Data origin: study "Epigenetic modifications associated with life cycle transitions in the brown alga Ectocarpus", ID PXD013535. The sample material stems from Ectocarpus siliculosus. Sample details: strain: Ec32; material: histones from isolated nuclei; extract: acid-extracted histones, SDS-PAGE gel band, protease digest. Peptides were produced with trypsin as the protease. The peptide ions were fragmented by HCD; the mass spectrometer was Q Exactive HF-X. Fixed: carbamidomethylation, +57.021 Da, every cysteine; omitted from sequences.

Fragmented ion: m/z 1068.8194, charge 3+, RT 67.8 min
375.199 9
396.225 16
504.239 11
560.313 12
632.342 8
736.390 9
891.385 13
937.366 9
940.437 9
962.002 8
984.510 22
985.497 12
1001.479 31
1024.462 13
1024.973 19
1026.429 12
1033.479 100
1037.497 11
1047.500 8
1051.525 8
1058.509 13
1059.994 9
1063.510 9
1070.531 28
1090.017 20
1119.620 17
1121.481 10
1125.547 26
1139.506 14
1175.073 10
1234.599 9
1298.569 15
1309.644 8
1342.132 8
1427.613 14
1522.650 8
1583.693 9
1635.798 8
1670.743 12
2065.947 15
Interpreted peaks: 375.199 = y3 +NNK, 504.239 = y4 +E, 632.342 = y5 +K, 1298.569 = y11, 1427.613 = y12 +E, 1583.693 = y14 +GV, 1670.743 = y15 +S, 2065.947 = y19, 1033.479 = y19^2, 1090.017 = y20^2 +L, 1125.547 = y21^2 +A, 1175.073 = y22^2 +V, 1026.429 = b11, 1139.506 = b12 +L, 891.385 = y16-17^2, 1001.479 = y19-64^2, 1024.462 = y19-18^2, 1024.973 = y19-17^2, 937.366 = b10-18, 1121.481 = b12-18, 396.225 = int PGLQ
Possible peptides:
  GGSTGYDM(ox)AVALPGLQSGVEGDAEM(ox)FKENNK: 0.90
Precursor mass error: -0.7 ppm
Backbone bonds with an ion: 11 of 30
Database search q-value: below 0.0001
Taxon: Ectocarpus siliculosus
Observed mass: 3203.436 Da
Residues the ladder does not order: G1-A9, P13-Q16, G18-V19, G21-F26, N29-K31